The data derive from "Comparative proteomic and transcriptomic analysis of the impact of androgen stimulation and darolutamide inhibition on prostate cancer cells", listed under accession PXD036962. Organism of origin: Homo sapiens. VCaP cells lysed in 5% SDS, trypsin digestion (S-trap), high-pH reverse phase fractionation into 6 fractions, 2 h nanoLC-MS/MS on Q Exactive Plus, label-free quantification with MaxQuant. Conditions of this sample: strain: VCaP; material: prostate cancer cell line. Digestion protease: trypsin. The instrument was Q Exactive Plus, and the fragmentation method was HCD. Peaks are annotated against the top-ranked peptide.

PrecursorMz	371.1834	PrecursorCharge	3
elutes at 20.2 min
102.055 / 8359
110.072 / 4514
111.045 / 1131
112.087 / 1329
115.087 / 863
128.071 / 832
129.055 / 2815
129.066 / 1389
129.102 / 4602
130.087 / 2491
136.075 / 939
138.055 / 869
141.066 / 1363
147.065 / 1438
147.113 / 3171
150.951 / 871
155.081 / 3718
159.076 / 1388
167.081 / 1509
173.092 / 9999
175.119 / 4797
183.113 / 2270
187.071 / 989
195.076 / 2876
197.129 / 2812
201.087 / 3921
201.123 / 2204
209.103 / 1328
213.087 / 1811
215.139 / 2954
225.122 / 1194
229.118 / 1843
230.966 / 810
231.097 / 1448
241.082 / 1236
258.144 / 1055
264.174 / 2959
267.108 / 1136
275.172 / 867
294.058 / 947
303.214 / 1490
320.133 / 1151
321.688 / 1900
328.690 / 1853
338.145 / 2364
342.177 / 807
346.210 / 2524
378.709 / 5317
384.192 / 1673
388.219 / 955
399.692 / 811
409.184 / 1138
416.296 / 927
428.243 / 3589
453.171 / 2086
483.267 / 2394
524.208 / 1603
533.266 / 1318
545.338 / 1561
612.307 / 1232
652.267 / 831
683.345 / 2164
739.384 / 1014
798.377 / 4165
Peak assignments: {"y1 +K": 147.113, "y2 +Q": 275.172, "y3 +A": 346.210, "y4 +H": 483.267, "y5 +E": 612.307, "y6 +A": 683.345, "y6++": 342.177, "y7 +D": 798.377, "y7++": 399.692, "b2 +AE": 201.087, "y1-H2O": 129.102, "y1-NH3": 130.087, "y2-NH3": 258.144, "a2": 173.092, "AEH-H2O internal": 320.133, "AEH internal": 338.145, "AEHA internal": 409.184, "DAEH internal": 453.171, "Imm-E": 102.055, "Imm-H": 110.072}
Peptide call: AELDAEHAQK
Assignment confidence: 0.99
Precursor mass error: -2.0 ppm; Source protein: Dysbindin (DTNBP1, Q96EV8); Organism: Homo sapiens; Measured neutral mass: 1110.528 Da